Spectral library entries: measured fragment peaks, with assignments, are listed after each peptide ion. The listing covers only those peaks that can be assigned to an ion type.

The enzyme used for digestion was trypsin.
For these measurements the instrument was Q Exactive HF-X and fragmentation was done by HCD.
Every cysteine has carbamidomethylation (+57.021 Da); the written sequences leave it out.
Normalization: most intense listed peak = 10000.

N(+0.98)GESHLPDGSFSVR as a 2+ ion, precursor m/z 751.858
> 110.07/753 [imm(H)]
> 120.08/221 [imm(F)]
> 175.12/616 [y1]
> 225.10/484 [int SH]
> 251.15/460 [int HL]
> 338.19/637 [int SHL]
> 498.20/1182 [a5]
> 508.19/887 [b5-H2O]
> 526.20/2817 [b5]
> 557.79/616 [y10++]
> 601.31/609 [y11++]
> 611.28/1823 [a6]
> 621.27/382 [b6-H2O]
> 639.28/4126 [b6]
> 652.35/1462 [y6]
> 694.34/887 [y13++]
> 742.86/807 [p-H2O++]
> 767.38/249 [y7]
> 851.37/238 [b8]
> 864.43/10000 [y8]
> 977.52/1876 [y9]
> 1114.58/322 [y10]
Posterior probability: 99%

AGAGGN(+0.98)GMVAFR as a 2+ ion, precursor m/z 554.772
> 101.07/2498 [a2]
> 104.05/1241 [imm(M)]
> 120.08/3164 [imm(F)]
> 129.07/6069 [b2]
> 175.12/3206 [y1]
> 186.09/1805 [int GAG]
> 200.11/2340 [b3]
> 229.13/933 [a4]
> 243.11/1699 [int GAGG]
> 257.13/1118 [b4]
> 301.12/973 [int AGGN(+0.98)]
> 322.19/1812 [y2]
> 393.23/4443 [y3]
> 492.30/5137 [y4]
> 623.34/1663 [y5]
> 680.36/7817 [y6]
> 795.39/3291 [y7]
> 852.41/4399 [y8]
> 909.44/10000 [y9]
> 980.47/1309 [y10]
Posterior probability: 99%

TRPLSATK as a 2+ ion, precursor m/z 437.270
> 129.10/10000 [y1-H2O]
> 130.09/5300 [y1-NH3]
> 147.11/7289 [y1]
> 201.13/498 [int LS]
> 230.15/1207 [y2-H2O]
> 241.13/2753 [b2-NH3]
> 248.16/3096 [y2]
> 258.16/1848 [b2]
> 304.68/503 [b6-H2O++]
> 319.20/540 [y3]
> 364.21/1874 [b7++]
> 406.24/693 [y4]
> 428.26/2952 [p-H2O++]
> 468.30/812 [b4]
> 537.32/951 [b5-H2O]
> 555.33/2205 [b5]
> 598.38/3076 [a6]
> 616.38/2405 [y6]
> 626.37/6330 [b6]
> 699.42/2161 [a7]
> 709.41/1643 [b7-H2O]
> 727.42/4209 [b7]
Posterior probability: 99%